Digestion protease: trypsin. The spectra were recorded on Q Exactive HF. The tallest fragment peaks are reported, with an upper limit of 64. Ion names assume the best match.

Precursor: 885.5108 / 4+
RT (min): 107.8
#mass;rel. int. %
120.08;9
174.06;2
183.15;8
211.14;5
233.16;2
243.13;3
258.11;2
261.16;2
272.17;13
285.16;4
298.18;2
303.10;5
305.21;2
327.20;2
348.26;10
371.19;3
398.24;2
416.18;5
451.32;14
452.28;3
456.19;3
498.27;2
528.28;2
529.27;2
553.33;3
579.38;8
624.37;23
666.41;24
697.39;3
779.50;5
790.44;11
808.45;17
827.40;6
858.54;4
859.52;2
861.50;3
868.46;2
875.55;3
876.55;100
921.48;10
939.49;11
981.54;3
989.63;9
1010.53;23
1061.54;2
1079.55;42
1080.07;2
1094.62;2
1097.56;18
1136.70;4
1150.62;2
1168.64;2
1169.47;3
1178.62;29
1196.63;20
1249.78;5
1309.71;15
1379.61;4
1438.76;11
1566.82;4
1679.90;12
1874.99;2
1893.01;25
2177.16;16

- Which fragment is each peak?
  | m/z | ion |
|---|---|
| 120.08 | immonium F |
| 183.15 | internal-IP-CO |
| 211.14 | internal-IP |
| 233.16 | internal-LF-CO |
| 243.13 | internal-LE |
| 258.11 | internal-EQ |
| 261.16 | internal-LF |
| 285.16 | internal-ING |
| 298.18 | internal-PLS |
| 305.21 | tag ion |
| 327.20 | internal-LNV |
| 371.19 | internal-LEQ |
| 398.24 | internal-INGI |
| 451.32 | y1 |
| 452.28 | b1 |
| 553.33 | b2 |
| 579.38 | y2 |
| 624.37 | b3 |
| 666.41 | y3 |
| 779.50 | y4 |
| 790.44 | b5-H2O |
| 808.45 | b5 |
| 858.54 | y5-H2O |
| 859.52 | y5-NH3 |
| 876.55 | y5 |
| 921.48 | b6-H2O |
| 939.49 | b6 |
| 989.63 | y6 |
| 1010.53 | b7 |
| 1079.55 | b8-H2O |
| 1097.56 | b8 |
| 1136.70 | y7 |
| 1168.64 | a9 |
| 1178.62 | b9-H2O |
| 1196.63 | b9 |
| 1249.78 | y8 |
| 1309.71 | b10 |
| 1438.76 | b11 |
| 1566.82 | b12 |
| 1679.90 | b13 |
| 1874.99 | b15-H2O |
| 1893.01 | b15 |
| 2177.16 | b18 |

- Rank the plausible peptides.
  [TMTpro]-FTAPSMASVLEQLNVINGILFIPLSQK[TMTpro]
Confidence: very high

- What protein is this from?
  Clustered mitochondria protein homolog (Cluh, A0A0U1RRV5), residues 1265 to 1291.

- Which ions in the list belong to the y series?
  y1, y2, y3, y4, y5, y6, y7 and y8.

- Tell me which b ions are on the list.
  b1, b2, b3, b5, b6, b7, b8, b9, b10, b11, b12, b13, b15 and b18.

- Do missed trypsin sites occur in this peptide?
  Zero.